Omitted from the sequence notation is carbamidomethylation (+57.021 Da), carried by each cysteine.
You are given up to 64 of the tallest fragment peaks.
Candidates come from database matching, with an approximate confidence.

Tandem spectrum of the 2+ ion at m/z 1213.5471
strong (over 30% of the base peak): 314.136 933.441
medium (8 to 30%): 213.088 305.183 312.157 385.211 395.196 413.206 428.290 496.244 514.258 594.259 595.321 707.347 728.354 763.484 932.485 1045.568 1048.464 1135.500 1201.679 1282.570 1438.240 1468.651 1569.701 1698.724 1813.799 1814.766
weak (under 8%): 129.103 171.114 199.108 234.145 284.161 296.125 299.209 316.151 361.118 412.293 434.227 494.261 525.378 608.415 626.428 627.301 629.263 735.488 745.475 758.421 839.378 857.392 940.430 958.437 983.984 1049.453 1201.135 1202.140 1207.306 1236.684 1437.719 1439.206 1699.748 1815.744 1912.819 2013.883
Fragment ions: 129.103 is y1-H2O | 171.114 is a2 | 199.108 is b2 | 213.088 is internal PD | 234.145 is y2 | 296.125 is b3-H2O | 305.183 is y3 | 312.157 is internal PDV | 314.136 is b3 | 316.151 is internal DVT | 361.118 is internal CEA | 385.211 is a4 | 395.196 is b4-H2O | 413.206 is b4 | 434.227 is y4 | 496.244 is b5-H2O | 514.258 is b5 | 594.259 is y5 | 627.301 is internal PDVTVD | 629.263 is internal PELCE | 707.347 is y6 | 728.354 is b7 | 839.378 is b8-H2O | 857.392 is b8 | 933.441 is y8 | 940.430 is b9-H2O | 958.437 is b9 | 1048.464 is y9 | 1135.500 is y10 | 1282.570 is y11 | 1468.651 is y12 | 1569.701 is y13 | 1698.724 is y14 | 1912.819 is y16 | 2013.883 is y17
Candidate peptides:
1. TPDVTVDETWFSDPELCEASK [0.99]
Modifications: only the fixed ones
Chemical formula: C105H156N24O40S
Calculated monoisotopic mass: 2425.0631 Da
Precursor mass error: +6.8 ppm
Intensity explained: 70%
Bonds covered: 16 of 20
Neutral mass: 2425.080 Da
Order not fixed by the main ion series: T1-P2, V6-D7, P14-E15, S20-K21

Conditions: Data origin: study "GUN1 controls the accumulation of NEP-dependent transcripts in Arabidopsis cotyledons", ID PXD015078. Species of origin: Arabidopsis thaliana. Recorded for this sample: strain: Col-0; genotype: wild type; material: seedlings (cotyledons); treatment: lincomycin; time: 6 days after sowing; extract: soluble protein fraction. Protease for the digest: trypsin. The experiment used Q Exactive as its mass spectrometer.